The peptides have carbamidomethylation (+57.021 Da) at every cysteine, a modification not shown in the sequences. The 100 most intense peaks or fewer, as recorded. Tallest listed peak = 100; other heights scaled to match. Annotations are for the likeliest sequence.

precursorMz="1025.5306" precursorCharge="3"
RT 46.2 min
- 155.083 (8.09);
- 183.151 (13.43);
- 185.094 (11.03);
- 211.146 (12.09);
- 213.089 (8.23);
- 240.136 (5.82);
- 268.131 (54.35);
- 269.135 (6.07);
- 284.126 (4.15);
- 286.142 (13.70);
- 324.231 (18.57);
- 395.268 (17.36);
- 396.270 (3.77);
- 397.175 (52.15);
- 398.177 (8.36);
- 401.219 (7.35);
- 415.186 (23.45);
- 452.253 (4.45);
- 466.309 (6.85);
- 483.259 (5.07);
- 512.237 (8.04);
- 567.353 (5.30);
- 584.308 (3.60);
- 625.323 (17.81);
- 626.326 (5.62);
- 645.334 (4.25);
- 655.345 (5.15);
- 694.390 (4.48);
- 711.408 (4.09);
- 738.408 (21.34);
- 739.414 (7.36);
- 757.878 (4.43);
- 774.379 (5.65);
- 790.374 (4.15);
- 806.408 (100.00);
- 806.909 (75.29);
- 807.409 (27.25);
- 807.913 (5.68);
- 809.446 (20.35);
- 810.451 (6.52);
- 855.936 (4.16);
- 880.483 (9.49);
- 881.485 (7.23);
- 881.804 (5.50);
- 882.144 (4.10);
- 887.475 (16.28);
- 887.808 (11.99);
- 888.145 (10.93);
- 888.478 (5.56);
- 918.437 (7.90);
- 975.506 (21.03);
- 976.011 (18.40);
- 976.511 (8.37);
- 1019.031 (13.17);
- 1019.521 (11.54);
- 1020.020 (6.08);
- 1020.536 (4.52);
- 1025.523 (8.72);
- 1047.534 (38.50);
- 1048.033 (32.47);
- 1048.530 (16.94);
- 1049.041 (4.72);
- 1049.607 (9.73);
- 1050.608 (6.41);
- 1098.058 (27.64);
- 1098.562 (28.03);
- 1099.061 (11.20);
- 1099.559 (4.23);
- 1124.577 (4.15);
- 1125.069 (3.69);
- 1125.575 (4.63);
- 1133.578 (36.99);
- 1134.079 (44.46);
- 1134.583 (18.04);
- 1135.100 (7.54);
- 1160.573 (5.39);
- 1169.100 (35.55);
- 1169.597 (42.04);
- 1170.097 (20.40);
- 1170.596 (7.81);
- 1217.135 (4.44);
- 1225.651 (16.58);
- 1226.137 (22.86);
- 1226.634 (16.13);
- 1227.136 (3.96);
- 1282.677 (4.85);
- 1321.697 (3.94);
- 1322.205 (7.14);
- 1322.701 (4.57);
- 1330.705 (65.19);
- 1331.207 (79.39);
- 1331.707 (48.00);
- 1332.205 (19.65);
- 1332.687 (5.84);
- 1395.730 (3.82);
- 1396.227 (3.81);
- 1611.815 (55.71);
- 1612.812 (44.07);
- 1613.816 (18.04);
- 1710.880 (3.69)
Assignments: y3 +PER = 401.22; y8 = 790.37; y10 +GA = 918.44; y12 +LE = 1160.57; y15^2 +PEK = 757.88; y16 +P = 1611.82; y16^2 = 806.41; y17 +V = 1710.88; y17^2 = 855.94; y20^2 +PAA = 975.51; y21^2 +S = 1019.03; y22^2 +G = 1047.53; y23^2 +T = 1098.06; y24^2 +A = 1133.58; y25^2 +A = 1169.10; y26^2 +L = 1225.65; y28^2 +PI = 1330.71; b2 +(+42.01)-AA = 185.09; b3 +T = 286.14; b4 +E = 415.19; b5 +P = 512.24; b6 +I = 625.32; b7 +L = 738.41; b8 +A = 809.45; b9 +A = 880.48; y24-18^2 = 1124.58; y28-18^2 = 1321.70; y28-17^2 = 1322.21; b3-18 = 268.13; b4-18 = 397.18; b11-18 = 1020.54; internal-PI-28 = 183.15; internal-PI = 211.15; internal-PAA = 240.14; internal-PIL = 324.23; internal-PILA = 395.27; internal-PPEK = 452.25; internal-PILAA = 466.31; internal-PILAAT = 567.35; b3-18+i = 269.14; internal-PILA+i = 396.27; b4-18+i = 398.18; b6+i = 626.33; b7+i = 739.41; y16^2+i = 806.91; y16^2+2i = 807.41; y16^2+3i = 807.91; b8+i = 810.45; b9+i = 881.49; y20^2+i = 976.01; y20^2+2i = 976.51; y22^2+i = 1048.03; y22^2+2i = 1048.53; y22^2+3i = 1049.04; y23^2+i = 1098.56; y23^2+2i = 1099.06; y23^2+3i = 1099.56; y24^2+i = 1134.08; y24^2+2i = 1134.58; y25^2+i = 1169.60; y25^2+2i = 1170.10; y25^2+3i = 1170.60; y28-17^2+i = 1322.70; y28^2+i = 1331.21; y28^2+2i = 1331.71; y28^2+3i = 1332.21; y16+i = 1612.81; y16+2i = 1613.82
Proposed peptides:
#1 (+42.01)-AATEPILAATGSPAAVPPEKLEGAGSSSAPER | confident
Monoisotopic mass: 3073.5568 Da
Precursor mass error: +4.3 ppm
Matched intensity: 86%
From protein: SCAN domain-containing protein 1 (SCAND1, P57086)
Organism: Homo sapiens
Measured neutral mass: 3073.570 Da
Order not fixed by the main ion series: A1-A2, P13-A15, P18-K20, L21-E22, G23-A24, G25-A29, P30-R32

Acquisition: Biological source: Homo sapiens. The digesting enzyme was trypsin. The peptide ions were fragmented by HCD.